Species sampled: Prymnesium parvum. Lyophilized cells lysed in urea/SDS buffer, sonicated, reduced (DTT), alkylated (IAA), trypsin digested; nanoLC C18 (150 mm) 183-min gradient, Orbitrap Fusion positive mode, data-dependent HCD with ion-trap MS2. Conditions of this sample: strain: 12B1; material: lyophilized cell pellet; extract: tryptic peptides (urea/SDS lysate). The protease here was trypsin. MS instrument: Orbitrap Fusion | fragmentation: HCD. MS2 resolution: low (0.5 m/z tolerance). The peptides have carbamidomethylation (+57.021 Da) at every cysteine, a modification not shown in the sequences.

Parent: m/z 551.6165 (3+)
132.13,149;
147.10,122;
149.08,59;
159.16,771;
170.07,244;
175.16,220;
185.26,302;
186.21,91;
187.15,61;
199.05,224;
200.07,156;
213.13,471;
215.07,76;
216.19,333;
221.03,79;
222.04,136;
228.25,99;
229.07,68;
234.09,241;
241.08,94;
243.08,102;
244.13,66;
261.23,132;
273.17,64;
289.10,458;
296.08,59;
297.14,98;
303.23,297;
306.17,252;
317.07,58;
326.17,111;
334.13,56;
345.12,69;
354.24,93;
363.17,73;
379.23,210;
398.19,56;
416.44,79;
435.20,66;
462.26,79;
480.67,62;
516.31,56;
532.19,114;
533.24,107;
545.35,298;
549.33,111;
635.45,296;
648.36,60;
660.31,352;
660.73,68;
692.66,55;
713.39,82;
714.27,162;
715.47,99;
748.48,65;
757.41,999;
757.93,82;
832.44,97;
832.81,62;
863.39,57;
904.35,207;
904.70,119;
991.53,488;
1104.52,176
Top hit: WFTNLSFPDLEKR
Estimated confidence: near certain, 99%
Modified residues: none
Molecular formula: C78H113N19O21
Calculated monoisotopic mass: 1651.8358 Da
Error: -4.9 ppm
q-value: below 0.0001
Source protein: cAMP-dependent protein kinase (AB1Y20_013958, A0AB34IF42)
Location: 267-279
Species: Prymnesium parvum
Interpreted peaks:
| m/z | ion |
|---|---|
| 159.16 | imm W |
| 175.16 | y1 |
| 273.17 | y4^2+ |
| 303.23 | y2 |
| 306.17 | a2 |
| 334.13 | b2 |
| 379.23 | y6^2+ |
| 435.20 | b3 |
| 532.19 | b4-17 |
| 545.35 | y4 |
| 549.33 | b4 |
| 660.31 | y5 or y11^2+ |
| 757.41 | y6 |
| 904.35 | y7 |
| 991.53 | y8 |
| 1104.52 | y9 |